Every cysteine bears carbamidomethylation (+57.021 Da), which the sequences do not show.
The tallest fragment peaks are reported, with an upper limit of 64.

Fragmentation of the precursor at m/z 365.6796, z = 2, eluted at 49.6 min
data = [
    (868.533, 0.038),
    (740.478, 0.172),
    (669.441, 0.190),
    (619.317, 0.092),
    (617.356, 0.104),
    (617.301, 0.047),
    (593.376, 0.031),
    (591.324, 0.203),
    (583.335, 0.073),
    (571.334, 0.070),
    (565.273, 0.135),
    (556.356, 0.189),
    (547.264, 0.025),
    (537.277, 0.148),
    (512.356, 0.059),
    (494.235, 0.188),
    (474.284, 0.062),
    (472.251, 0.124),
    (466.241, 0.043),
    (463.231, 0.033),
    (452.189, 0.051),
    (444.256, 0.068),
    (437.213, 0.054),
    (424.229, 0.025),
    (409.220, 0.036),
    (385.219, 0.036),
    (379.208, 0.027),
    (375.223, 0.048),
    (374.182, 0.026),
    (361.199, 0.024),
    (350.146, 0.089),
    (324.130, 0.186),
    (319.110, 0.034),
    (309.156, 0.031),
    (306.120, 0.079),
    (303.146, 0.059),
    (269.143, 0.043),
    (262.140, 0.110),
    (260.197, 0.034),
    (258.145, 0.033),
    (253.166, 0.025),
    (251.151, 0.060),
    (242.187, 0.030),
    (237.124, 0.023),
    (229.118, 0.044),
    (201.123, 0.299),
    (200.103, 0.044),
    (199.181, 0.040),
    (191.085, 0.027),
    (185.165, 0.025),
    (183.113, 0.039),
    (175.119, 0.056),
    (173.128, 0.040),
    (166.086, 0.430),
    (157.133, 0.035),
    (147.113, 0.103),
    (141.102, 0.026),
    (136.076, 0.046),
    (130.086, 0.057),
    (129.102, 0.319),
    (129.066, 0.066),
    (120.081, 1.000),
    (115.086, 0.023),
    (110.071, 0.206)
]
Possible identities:
  HIGADAF	probable, 85%
Calculated monoisotopic mass: 729.3446 Da | Precursor error: +0.1 ppm | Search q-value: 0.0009 | Precursor neutral mass: 729.345 Da | Order not shown by the fragments: H1-I2, G3-A4
Fragment ions:
ion	m/z
y1	166.09
y2	237.12
b2	251.15
b4	379.21
b5	494.24
b6	565.27
b4-H2O	361.20
b6-H2O	547.26
a5	466.24
a6	537.28
H immonium	110.07
F immonium	120.08

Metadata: The protein sample was treated with trypsin for digestion. Instrument of acquisition: Orbitrap Exploris 480.